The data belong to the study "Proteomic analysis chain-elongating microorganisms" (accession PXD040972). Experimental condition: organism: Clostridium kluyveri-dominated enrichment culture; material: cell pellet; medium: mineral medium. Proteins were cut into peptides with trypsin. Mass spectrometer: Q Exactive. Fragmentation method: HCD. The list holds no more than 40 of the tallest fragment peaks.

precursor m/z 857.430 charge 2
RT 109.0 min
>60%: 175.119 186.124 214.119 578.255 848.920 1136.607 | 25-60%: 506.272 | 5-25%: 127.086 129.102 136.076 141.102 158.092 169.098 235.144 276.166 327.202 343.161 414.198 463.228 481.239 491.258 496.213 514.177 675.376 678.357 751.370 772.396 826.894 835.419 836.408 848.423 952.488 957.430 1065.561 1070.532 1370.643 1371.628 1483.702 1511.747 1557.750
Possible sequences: {"NVINDAIYNALGASTR with a sodium ion in place of a proton (+21.982 Da); the site is not settled": 0.90}
Measured neutral mass: 1712.845 Da
Annotated peaks:
136.076 → Y immonium
158.092 → y1-NH3
175.119 → y1
186.124 → a2
214.119 → b2
276.166 → y2
327.202 → b3
491.258 → y5
578.255 → b5
675.376 → y7
772.396 → y8-NH3
848.423 → p-H2O(2+)
848.920 → p-NH3(2+)
952.488 → y9
1065.561 → y10
1136.607 → y11
1370.643 → y13-NH3
1483.702 → y14-NH3